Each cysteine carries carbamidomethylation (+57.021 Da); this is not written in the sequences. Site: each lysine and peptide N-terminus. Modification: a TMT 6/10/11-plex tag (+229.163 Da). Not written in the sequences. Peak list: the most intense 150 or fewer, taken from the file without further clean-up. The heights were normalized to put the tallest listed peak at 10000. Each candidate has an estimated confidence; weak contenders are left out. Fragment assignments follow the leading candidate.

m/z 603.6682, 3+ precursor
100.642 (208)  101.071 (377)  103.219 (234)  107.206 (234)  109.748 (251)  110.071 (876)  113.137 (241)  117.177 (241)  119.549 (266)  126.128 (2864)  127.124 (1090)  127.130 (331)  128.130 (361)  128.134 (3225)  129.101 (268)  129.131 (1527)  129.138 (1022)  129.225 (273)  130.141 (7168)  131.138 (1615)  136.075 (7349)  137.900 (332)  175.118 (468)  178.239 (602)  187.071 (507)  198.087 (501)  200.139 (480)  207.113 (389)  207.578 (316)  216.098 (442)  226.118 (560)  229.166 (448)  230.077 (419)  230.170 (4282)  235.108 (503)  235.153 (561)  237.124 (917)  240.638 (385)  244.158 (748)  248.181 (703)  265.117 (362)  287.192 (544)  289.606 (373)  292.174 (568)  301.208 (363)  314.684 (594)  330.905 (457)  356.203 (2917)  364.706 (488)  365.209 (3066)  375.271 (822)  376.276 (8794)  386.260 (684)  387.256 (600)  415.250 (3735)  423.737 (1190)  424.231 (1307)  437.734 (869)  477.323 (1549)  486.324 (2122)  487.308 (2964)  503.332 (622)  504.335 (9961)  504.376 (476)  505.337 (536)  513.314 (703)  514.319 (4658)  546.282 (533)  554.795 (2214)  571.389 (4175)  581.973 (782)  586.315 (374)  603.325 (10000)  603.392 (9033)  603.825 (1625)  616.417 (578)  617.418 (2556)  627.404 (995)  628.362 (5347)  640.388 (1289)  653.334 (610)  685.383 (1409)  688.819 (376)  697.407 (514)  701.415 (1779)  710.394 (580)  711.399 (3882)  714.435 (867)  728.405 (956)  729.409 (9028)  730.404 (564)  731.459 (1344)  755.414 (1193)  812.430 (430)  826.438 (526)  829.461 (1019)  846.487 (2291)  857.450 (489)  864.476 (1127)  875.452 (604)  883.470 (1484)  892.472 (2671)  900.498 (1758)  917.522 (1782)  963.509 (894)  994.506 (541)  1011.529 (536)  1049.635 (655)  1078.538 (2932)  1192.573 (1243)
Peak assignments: imm(Q) (101.071) | tag reporter (126.128) | tag reporter (127.124) | tag reporter (127.130) | tag reporter (128.130) | tag reporter (128.134) | tag reporter (129.131) | tag reporter (129.138) | tag reporter (130.141) | tag reporter (131.138) | imm(Y) (136.075) | internal AD (187.071) | internal NT-H2O (198.087) | internal YA-CO (207.113) | internal NT (216.098) | internal DN (230.077) | cleaved tag (230.170) | internal YA (235.108) | internal TY-CO (237.124) | y2-NH3++ (244.158) | internal TY (265.117) | b1 (287.192) | y1 (376.276) | a2 (387.256) | b2 (415.250) | a3 (486.324) | y2-NH3 (487.308) | y2 (504.335) | y2 iso1 (505.337) | b3 (514.319) | y3 (617.418) | b4 (628.362) | a5 (701.415) | b5-H2O (711.399) | y4-NH3 (714.435) | b5 (729.409) | y4 (731.459) | y5-NH3 (829.461) | y5 (846.487) | a6 (864.476) | b6-NH3 (875.452) | b6 (892.472) | y6-NH3 (900.498) | y6 (917.522) | b7 (963.509) | b8 (1078.538) | b9 (1192.573)
Top candidate: GQVNTYADNLQK (near certain)
Formula: C73[13C]8H131N19[15N]2O25
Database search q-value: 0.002
Taxon: Felis catus
Precursor neutral mass: 1807.983 Da
Peptide ends: one end was not made by the enzyme

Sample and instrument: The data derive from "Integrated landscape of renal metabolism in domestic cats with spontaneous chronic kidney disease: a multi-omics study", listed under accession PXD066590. The origin of the sample is Felis catus. The sample: material: kidney medulla. Proteins were subjected to digestion with trypsin. The instrument was Orbitrap Fusion Lumos.